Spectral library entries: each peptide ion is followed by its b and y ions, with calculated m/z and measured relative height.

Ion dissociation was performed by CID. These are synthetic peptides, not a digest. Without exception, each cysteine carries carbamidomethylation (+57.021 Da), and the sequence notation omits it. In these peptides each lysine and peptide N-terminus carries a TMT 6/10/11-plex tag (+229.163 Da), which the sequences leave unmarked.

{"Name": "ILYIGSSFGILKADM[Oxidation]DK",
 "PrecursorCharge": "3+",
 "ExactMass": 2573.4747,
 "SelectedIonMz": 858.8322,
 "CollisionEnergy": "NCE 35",
 "ms2": {"343.254": [35, "b1"], "376.276": [95, "y1"], "377.186": [11, "y4++"], "412.705": [3, "y5++"], "456.338": [41, "b2"], "491.303": [5, "y2"], "591.334": [15, "y6++"], "619.402": [65, "b3"], "638.338": [55, "y3"], "647.876": [11, "y7++"], "704.418": [11, "y8++"], "732.486": [54, "b4"], "753.365": [5, "y4"], "789.507": [18, "b5"], "806.463": [27, "y10++"], "824.402": [23, "y5"], "876.539": [81, "b6"], "893.495": [7, "y12++"], "911.566": [23, "b13++"], "922.005": [41, "y13++"], "963.571": [9, "b7"], "969.079": [100, "b14++"], "978.547": [30, "y14++"], "1042.597": [8, "b15++"], "1060.079": [62, "y15++"], "1100.110": [89, "b16++"], "1110.640": [7, "b8"], "1116.621": [51, "y16++"], "1167.661": [18, "b9"], "1181.660": [7, "y6"], "1280.745": [14, "b10"], "1294.744": [7, "y7"], "1393.829": [9, "b11"], "1464.850": [1, "y9"]}}

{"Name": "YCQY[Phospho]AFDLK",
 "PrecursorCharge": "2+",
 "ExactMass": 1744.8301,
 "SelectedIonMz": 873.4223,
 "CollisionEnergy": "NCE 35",
 "ms2": {"376.276": [33, "y1"], "393.234": [12, "b1"], "489.360": [95, "y2"], "553.264": [10, "b2"], "604.387": [13, "y3"], "677.309": [3, "y8++"], "681.323": [7, "b3"], "751.455": [8, "y4"], "822.492": [14, "y5"], "924.352": [8, "b4"], "995.390": [10, "b5"], "1065.522": [6, "y6"], "1142.458": [12, "b6"], "1257.485": [100, "b7"], "1353.611": [7, "y8"], "1370.569": [19, "b8"]}}

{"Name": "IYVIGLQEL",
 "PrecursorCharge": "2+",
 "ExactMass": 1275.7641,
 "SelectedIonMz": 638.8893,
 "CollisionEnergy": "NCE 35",
 "ms2": {"261.145": [9, "y2"], "343.254": [4, "b1"], "389.203": [31, "y3"], "502.287": [7, "y4"], "506.318": [7, "b2"], "559.309": [36, "y5"], "605.386": [40, "b3"], "672.393": [29, "y6"], "718.470": [60, "b4"], "771.461": [4, "y7"], "775.492": [18, "b5"], "888.576": [100, "b6"], "934.524": [4, "y8"], "1016.634": [51, "b7"], "1145.677": [4, "b8"]}}

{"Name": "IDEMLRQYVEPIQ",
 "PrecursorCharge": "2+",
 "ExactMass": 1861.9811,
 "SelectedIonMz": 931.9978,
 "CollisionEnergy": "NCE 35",
 "ms2": {"343.254": [4, "b1"], "357.213": [4, "y3"], "458.281": [10, "b2"], "486.256": [2, "y4"], "494.278": [1, "b6++"], "558.308": [2, "b7++"], "585.324": [3, "y5"], "587.324": [5, "b3"], "639.839": [3, "b8++"], "689.374": [13, "b9++"], "703.361": [1, "y11++"], "718.364": [5, "b4"], "748.388": [2, "y6"], "753.895": [43, "b10++"], "760.874": [2, "y12++"], "802.421": [42, "b11++"], "831.448": [8, "b5"], "858.963": [100, "b12++"], "876.446": [7, "y7"], "987.549": [4, "b6"], "1032.547": [5, "y8"], "1115.608": [2, "b7"], "1145.631": [2, "y9"], "1276.672": [4, "y10"], "1278.671": [4, "b8"], "1377.740": [6, "b9"], "1405.714": [7, "y11"], "1506.782": [13, "b10"], "1520.741": [6, "y12"], "1603.835": [1, "b11"], "1716.919": [1, "b12"]}}

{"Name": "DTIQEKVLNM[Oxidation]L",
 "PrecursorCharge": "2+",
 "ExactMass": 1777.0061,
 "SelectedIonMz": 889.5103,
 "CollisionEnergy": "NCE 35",
 "ms2": {"279.137": [1, "y2"], "345.197": [18, "b1"], "393.180": [2, "y3"], "446.245": [6, "b2"], "506.264": [1, "y4"], "546.320": [2, "y7++"], "559.329": [11, "b3"], "587.348": [22, "b6++"], "605.333": [4, "y5"], "636.882": [54, "b7++"], "687.387": [26, "b4"], "693.424": [71, "b8++"], "717.415": [3, "y10++"], "750.445": [100, "b9++"], "816.430": [24, "b5"], "823.963": [41, "b10++"], "962.591": [12, "y6"], "1091.633": [8, "y7"], "1173.688": [9, "b6"], "1219.692": [8, "y8"], "1272.756": [12, "b7"], "1332.776": [3, "y9"], "1385.840": [13, "b8"], "1433.823": [9, "y10"], "1499.883": [2, "b9"]}}

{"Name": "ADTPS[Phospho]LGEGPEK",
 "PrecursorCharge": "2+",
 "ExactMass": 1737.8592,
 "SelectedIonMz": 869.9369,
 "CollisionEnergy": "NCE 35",
 "ms2": {"301.207": [14, "b1"], "376.276": [76, "y1"], "416.234": [100, "b2"], "505.318": [3, "y2"], "517.282": [85, "b3"], "563.273": [3, "y8++"], "602.371": [27, "y3"], "611.800": [6, "y9++"], "614.335": [9, "b4"], "659.393": [100, "y4"], "662.323": [6, "y10++"], "788.435": [54, "y5"], "845.457": [74, "y6"], "894.417": [5, "b6"], "951.439": [5, "b7"], "958.541": [47, "y7"], "1080.481": [47, "b8"], "1125.539": [43, "y8"], "1137.503": [13, "b9"], "1222.592": [37, "y9"], "1234.555": [2, "b10"], "1323.640": [29, "y10"], "1363.598": [11, "b11"], "1438.666": [4, "y11"]}}

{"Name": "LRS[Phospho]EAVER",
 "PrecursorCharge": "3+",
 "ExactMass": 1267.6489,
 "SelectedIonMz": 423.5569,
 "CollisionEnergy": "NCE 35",
 "ms2": {"175.119": [38, "y1"], "237.637": [2, "y4++"], "250.181": [32, "b2++"], "302.158": [2, "y5++"], "304.162": [14, "y2"], "333.681": [66, "b3++"], "343.254": [8, "b1"], "385.658": [100, "y6++"], "398.202": [32, "b4++"], "403.230": [55, "y3"], "433.720": [30, "b5++"], "463.708": [3, "y7++"], "474.267": [48, "y4"], "483.255": [28, "b6++"], "499.355": [24, "b2"], "547.776": [80, "b7++"], "603.310": [44, "y5"], "770.308": [2, "y6"]}}

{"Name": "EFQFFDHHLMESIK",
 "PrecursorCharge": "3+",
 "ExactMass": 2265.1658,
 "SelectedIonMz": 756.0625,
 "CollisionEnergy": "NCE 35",
 "ms2": {"359.213": [4, "b1"], "376.276": [28, "y1"], "489.360": [14, "y2"], "506.281": [2, "b2"], "543.813": [21, "y7++"], "576.392": [48, "y3"], "590.785": [30, "b7++"], "612.342": [41, "y8++"], "634.340": [7, "b3"], "659.314": [50, "b8++"], "669.856": [2, "y9++"], "705.434": [42, "y4"], "715.856": [77, "b9++"], "743.390": [1, "y10++"], "781.408": [32, "b4"], "816.924": [3, "y11++"], "836.475": [100, "y5"], "845.898": [36, "b11++"], "880.953": [15, "y12++"], "889.414": [5, "b12++"], "928.477": [10, "b5"], "945.956": [8, "b13++"], "949.559": [69, "y6"], "954.487": [6, "y13++"], "1043.504": [84, "b6"], "1086.618": [9, "y7"], "1180.562": [35, "b7"], "1223.677": [1, "y8"]}}

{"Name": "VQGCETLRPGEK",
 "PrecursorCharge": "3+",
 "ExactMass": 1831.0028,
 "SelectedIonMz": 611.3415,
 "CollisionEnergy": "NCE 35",
 "ms2": {"188.642": [2, "y1++"], "253.163": [2, "y2++"], "329.239": [18, "b1"], "330.200": [13, "y4++"], "376.276": [19, "y1"], "408.250": [4, "y5++"], "457.297": [13, "b2"], "505.318": [5, "y2"], "515.316": [100, "y7++"], "562.340": [11, "y3"], "579.838": [6, "y8++"], "587.316": [45, "b8++"], "659.393": [97, "y4"], "674.349": [10, "b4"], "688.364": [12, "y10++"], "728.874": [16, "b11++"], "752.393": [31, "y11++"], "803.392": [41, "b5"], "904.440": [14, "b6"], "1017.524": [6, "b7"], "1173.625": [1, "b8"], "1375.720": [1, "y10"]}}

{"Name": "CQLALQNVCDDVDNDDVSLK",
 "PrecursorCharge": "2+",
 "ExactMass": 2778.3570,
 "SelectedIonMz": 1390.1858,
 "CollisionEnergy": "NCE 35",
 "ms2": {"390.201": [4, "b1"], "489.360": [13, "y2"], "518.259": [26, "b2"], "576.392": [31, "y3"], "631.344": [45, "b3"], "674.843": [8, "y10++"], "675.460": [72, "y4"], "702.381": [72, "b4"], "790.487": [55, "y5"], "815.465": [55, "b5"], "905.514": [11, "y6"], "943.523": [53, "b6"], "1019.557": [100, "y7"], "1039.499": [2, "y16++"], "1057.566": [50, "b7"], "1134.584": [33, "y8"], "1156.635": [60, "b8"], "1233.652": [70, "y9"], "1316.665": [17, "b9"], "1348.679": [85, "y10"], "1431.692": [75, "b10"], "1463.706": [16, "y11"], "1546.719": [62, "b11"], "1623.737": [43, "y12"], "1645.788": [20, "b12"], "1722.805": [21, "y13"], "1760.814": [71, "b13"], "1836.848": [38, "y14"], "1874.857": [5, "b14"], "1964.907": [8, "y15"], "1989.884": [27, "b15"]}}

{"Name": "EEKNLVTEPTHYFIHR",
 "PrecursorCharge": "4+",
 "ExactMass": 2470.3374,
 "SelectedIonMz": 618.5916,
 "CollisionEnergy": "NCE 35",
 "ms2": {"175.119": [2, "y1"], "312.178": [4, "y2"], "359.213": [3, "b1"], "368.200": [2, "y5++"], "423.260": [2, "b3++"], "425.262": [9, "y3"], "434.219": [1, "y10+++"], "436.730": [21, "y6++"], "480.282": [12, "b4++"], "487.254": [4, "y7++"], "488.255": [4, "b2"], "504.937": [6, "y12+++"], "535.780": [28, "y8++"], "536.824": [18, "b5++"], "542.951": [1, "y13+++"], "572.330": [39, "y4"], "579.658": [26, "b11+++"], "586.358": [41, "b6++"], "600.301": [13, "y9++"], "634.012": [17, "b12+++"], "636.882": [10, "b7++"], "650.825": [4, "y10++"], "662.037": [5, "y14+++"], "683.035": [8, "b13+++"], "700.359": [8, "y11++"], "701.403": [100, "b8++"], "705.051": [5, "y15+++"], "720.730": [10, "b14+++"], "735.394": [49, "y5"], "749.930": [4, "b9++"], "756.902": [6, "y12++"], "766.416": [25, "b15+++"], "800.453": [43, "b10++"], "813.923": [2, "y13++"], "845.513": [1, "b3"], "868.983": [3, "b11++"], "872.453": [10, "y6"], "950.514": [2, "b12++"], "973.500": [2, "y7"], "1024.049": [2, "b13++"], "1070.553": [5, "y8"], "1072.640": [2, "b5"], "1080.591": [6, "b14++"]}}

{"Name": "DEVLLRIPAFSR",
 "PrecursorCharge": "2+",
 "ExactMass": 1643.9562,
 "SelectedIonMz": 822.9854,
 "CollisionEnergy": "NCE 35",
 "ms2": {"345.197": [6, "b1"], "345.700": [1, "y6++"], "474.240": [4, "b2"], "478.292": [1, "b6++"], "534.834": [1, "b7++"], "573.308": [3, "b3"], "577.309": [8, "y5"], "586.369": [12, "y10++"], "618.879": [1, "b9++"], "650.890": [100, "y11++"], "686.392": [5, "b4"], "690.393": [7, "y6"], "692.414": [7, "b10++"], "735.930": [6, "b11++"], "799.476": [6, "b5"], "955.577": [5, "b6"], "959.578": [1, "y8"], "1068.661": [3, "b7"], "1171.731": [3, "y10"], "1300.774": [2, "y11"], "1383.820": [1, "b10"], "1470.852": [4, "b11"]}}